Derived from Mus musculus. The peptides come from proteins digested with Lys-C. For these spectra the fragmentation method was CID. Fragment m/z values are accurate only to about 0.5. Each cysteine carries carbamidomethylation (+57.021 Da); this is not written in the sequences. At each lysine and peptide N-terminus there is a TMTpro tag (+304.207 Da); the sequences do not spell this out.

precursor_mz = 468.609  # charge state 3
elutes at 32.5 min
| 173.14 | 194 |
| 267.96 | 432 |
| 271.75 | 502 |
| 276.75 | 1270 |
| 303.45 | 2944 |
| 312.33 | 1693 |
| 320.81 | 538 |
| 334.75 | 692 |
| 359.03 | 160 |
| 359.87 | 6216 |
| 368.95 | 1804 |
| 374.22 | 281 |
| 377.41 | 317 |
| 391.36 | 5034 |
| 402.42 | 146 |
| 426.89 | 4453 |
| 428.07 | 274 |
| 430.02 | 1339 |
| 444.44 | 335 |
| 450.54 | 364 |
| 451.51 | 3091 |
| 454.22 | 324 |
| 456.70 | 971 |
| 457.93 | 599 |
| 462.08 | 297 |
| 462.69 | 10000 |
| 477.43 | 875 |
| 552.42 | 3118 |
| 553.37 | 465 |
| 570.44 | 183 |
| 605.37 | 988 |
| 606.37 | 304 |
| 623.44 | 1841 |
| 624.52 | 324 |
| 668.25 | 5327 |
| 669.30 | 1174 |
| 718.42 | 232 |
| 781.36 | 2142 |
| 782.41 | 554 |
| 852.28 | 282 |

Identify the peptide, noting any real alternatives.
{"S(ph)PVLATK": "fairly high"}

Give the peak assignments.
451.51 y1
552.42 y2
276.75 y2(2+)
623.44 y3
312.33 y3(2+)
368.95 y4(2+)
668.25 b3
781.36 b4
391.36 b4(2+)
426.89 b5(2+)
477.43 b6(2+)
605.37 y3-18
359.87 y4-18(2+)
570.44 b3-98
462.69 parent-18(3+)
553.37 y2 iso1
624.52 y3 iso1
669.30 b3 iso1
782.41 b4 iso1

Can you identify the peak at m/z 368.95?
The annotation at m/z 368.95 is y4(2+), which stands for the last 4 residues (LATK), charge 2+.

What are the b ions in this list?
b3, b4, b5 and b6.

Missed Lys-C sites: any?
Count: 0.

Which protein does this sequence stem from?
Solute carrier family 26 member 6 (Slc26a6, Q8CIW6), residues 751 to 757.